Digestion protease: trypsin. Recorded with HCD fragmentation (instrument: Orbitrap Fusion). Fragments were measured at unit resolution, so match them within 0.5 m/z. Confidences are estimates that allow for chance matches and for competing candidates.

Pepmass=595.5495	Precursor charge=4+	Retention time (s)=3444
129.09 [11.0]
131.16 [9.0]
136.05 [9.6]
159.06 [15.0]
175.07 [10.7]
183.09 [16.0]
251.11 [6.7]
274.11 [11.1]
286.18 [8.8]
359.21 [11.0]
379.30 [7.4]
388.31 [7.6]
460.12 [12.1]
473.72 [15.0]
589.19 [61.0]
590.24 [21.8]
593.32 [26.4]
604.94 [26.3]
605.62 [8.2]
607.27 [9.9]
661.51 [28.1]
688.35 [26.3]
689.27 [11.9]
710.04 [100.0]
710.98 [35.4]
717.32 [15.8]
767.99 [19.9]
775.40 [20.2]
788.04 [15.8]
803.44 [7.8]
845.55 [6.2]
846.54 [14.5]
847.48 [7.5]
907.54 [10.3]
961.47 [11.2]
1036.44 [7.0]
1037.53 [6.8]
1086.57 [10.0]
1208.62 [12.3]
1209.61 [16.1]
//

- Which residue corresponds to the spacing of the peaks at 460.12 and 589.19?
  For a gap of 129.07, the match is glutamate (E), with residue mass 129.04.

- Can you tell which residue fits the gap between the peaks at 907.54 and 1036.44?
  Gap 128.90: glutamate (E), residue mass 129.04.

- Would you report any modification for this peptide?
  Negative.

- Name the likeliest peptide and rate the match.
  RMATEVSADPLGDEWKGYVVR
Probability: 99%

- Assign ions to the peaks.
  a1 = 129.09, imm. Y = 136.05, imm. W = 159.06, y1 = 175.07, y2 = 274.11, b3 = 359.21, b7-18^2+ = 379.30, b7^2+ = 388.31, b4 = 460.12, y12^3+ = 473.72, b5 = 589.19, b5 iso1 = 590.24, y5 = 593.32, y10^2+ = 604.94, y11^2+ = 661.51, b6 = 688.35, b6 iso1 = 689.27, y12^2+ = 710.04, b7 = 775.40, y15^2+ or b8 = 846.54, y7 = 907.54, b9 = 961.47, y8 = 1036.44, y10 = 1208.62

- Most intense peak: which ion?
  Assignment for m/z 710.04: y12^2+, i.e. the last 12 residues (PLGDEWKGYVVR), charge 2+.

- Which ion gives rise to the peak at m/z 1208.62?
  The m/z 1208.62 peak is y10, meaning the last 10 residues (GDEWKGYVVR), charge 1+.